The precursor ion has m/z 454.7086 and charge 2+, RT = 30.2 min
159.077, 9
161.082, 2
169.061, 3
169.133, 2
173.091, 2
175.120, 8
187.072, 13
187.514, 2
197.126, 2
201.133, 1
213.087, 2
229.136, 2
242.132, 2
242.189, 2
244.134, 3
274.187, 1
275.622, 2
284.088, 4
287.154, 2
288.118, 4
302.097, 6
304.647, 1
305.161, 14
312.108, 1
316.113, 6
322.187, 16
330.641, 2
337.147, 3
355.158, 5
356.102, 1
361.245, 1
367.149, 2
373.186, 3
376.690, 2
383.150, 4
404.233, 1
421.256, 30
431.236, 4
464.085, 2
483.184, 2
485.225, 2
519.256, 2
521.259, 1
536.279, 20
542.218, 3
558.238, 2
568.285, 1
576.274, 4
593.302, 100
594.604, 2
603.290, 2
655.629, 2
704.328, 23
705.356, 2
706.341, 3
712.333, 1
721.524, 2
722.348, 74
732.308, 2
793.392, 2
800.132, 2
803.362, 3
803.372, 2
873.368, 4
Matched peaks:
y1 +R	175.120
y2 +F	322.187
y3 +V	421.256
y4 +D	536.279
y5 +G	593.302
y6 +E	722.348
y7 +A	793.392
b2 +DA	187.072
b3 +E	316.113
y2-NH3	305.161
y3-NH3	404.233
y4-NH3	519.256
y5-NH3	576.274
y6-H2O	704.328
b2-H2O	169.061
a2	159.077
a3	288.118
internal-EGD-H2O	284.088
internal-EGD	302.097
First choice: DAEGDVFR [almost certain]
Chemical formula: C38H57N11O15
Theoretical neutral mass: 907.4036 Da
Explained intensity: 78%
Protein match: Methylmalonate-semialdehyde/malonate-semialdehyde dehydrogenase [acylating], mitochondrial (Aldh6a1, Q02253)
Peptide ends: one end was not made by the enzyme
Residues whose order the peaks leave open: none

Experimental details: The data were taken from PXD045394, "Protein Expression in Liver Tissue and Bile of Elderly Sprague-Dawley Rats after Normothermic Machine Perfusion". The sample originates from Rattus norvegicus. Conditions of this sample: strain: Sprague-Dawley; material: liver tissue. The protease here was trypsin. Acquisition instrument: impact II.